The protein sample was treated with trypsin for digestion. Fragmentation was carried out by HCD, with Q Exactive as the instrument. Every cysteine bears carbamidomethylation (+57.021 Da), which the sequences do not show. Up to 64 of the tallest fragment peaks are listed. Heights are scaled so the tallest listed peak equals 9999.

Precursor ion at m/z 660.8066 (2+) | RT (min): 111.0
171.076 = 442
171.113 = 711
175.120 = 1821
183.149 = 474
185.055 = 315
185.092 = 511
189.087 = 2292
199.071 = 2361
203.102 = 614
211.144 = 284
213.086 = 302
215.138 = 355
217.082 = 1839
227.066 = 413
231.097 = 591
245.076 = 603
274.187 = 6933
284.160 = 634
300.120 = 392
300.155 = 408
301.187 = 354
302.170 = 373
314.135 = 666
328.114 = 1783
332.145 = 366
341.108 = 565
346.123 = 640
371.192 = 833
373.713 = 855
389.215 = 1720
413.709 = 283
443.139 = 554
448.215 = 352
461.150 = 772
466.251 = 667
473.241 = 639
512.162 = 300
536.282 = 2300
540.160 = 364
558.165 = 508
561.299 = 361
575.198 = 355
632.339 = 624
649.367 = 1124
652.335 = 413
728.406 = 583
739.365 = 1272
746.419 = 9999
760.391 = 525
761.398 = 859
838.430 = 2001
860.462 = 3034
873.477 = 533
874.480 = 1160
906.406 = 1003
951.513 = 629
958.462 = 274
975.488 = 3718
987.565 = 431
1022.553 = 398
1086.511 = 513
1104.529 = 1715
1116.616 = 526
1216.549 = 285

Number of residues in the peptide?
Number of residues: 11.

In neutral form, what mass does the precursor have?
1319.599 Da, where the mass equals 2 times (m/z − 1.00728).

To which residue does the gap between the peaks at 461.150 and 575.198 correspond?
The interval measures 114.048 and matches asparagine (N), residue mass 114.043.

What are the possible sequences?
- DTEDNPLFDVR: 99%

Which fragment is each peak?
175.120: y(1), 274.187: y(2), 389.215: y(3), 536.282: y(4), 649.367: y(5), 746.419: y(6), 373.713: y(6)^2+, 860.462: y(7), 975.488: y(8), 1104.529: y(9), 217.082: b(2), 346.123: b(3), 461.150: b(4), 575.198: b(5), 632.339: y(5)-NH3, 728.406: y(6)-H2O, 958.462: y(8)-NH3, 1086.511: y(9)-H2O, 199.071: b(2)-H2O, 328.114: b(3)-H2O, 443.139: b(4)-H2O, 558.165: b(5)-NH3, 189.087: a(2), 183.149: PL-CO internal, 203.102: TE-CO internal, 211.144: PL internal, 213.086: TE-H2O internal, 227.066: ED-H2O internal, 231.097: TE internal, 245.076: ED internal, 473.241: PLFD internal

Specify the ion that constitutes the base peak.
The ion observed at m/z 746.419 is y(6). It represents the last 6 residues (PLFDVR), charge 1+.

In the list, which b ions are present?
b2, b3, b4 and b5.